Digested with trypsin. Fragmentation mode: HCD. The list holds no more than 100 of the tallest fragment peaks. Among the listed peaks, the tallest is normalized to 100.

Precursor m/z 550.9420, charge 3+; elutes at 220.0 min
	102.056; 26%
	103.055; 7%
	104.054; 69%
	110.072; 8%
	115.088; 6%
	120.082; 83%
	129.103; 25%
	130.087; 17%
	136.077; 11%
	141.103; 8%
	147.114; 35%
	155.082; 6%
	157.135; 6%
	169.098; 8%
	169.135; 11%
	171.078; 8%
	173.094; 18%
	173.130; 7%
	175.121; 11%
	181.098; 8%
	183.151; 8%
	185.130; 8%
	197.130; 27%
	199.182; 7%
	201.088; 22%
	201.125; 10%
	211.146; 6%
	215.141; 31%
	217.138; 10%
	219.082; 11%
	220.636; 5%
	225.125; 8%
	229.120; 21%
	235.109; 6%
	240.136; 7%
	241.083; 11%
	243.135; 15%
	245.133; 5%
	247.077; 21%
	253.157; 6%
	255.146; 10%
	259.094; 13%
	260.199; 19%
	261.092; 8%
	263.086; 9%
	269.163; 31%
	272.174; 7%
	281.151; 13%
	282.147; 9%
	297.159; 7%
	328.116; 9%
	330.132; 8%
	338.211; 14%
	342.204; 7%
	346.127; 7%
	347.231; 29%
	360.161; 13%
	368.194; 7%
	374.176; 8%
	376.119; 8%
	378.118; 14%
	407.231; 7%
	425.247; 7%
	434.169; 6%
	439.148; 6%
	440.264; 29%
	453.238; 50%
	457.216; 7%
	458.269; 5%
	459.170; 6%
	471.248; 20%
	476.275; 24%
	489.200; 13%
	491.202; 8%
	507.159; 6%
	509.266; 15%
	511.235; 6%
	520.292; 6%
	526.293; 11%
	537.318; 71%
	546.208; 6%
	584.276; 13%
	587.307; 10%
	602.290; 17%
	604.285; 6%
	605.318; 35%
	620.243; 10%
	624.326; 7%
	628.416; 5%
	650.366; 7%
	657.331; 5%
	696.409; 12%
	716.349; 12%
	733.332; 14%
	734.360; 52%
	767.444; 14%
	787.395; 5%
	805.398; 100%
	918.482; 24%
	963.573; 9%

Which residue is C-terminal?
Lysine (K).

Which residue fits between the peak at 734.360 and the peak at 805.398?
Taking the difference yields 71.038, in agreement with alanine (A), residue mass 71.037.

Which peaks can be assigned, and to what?
147.11: y1 +K, 260.20: y2 +L, 347.23: y3 +S, 476.28: y4 +E, 605.32: y5 +E, 734.36: y6 +E, 805.40: y7 +A, 918.48: y8 +I, 243.14: b2 +EL, 471.25: b4 +LD, 602.29: b5 +M, 733.33: b6 +M, 129.10: y1-H2O, 130.09: y1-NH3, 587.31: y5-H2O, 716.35: y6-H2O, 787.40: y7-H2O, 225.13: b2-H2O, 338.21: b3-H2O, 453.24: b4-H2O, 584.28: b5-H2O, 102.06: a1, 215.14: a2, 157.14: IA-CO internal, 173.09: AE-CO internal, 173.13: SL-CO internal, 185.13: IA internal, 201.09: AE internal, 201.13: SL internal, 217.14: MI-CO internal, 219.08: DM-CO internal, 229.12: LD internal, 241.08: EE-H2O internal, 245.13: MI internal, 247.08: DM internal, 259.09: EE internal, 328.12: EES-H2O internal, 330.13: AEE internal, 342.20: LLD internal, 346.13: EES internal, 360.16: LDM internal, 378.12: DMM internal, 491.20: LDMM internal, 104.05: immonium M

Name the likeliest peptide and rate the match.
ELLDMMIAEEESLK
Reliability: 0.99
Also possible: none found

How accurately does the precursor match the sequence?
Compared with the calculated m/z (550.9370), the error amounts to +9.1 ppm.

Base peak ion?
The signal at m/z 805.398 is annotated y7: the last 7 residues (AEEESLK), charge 1+.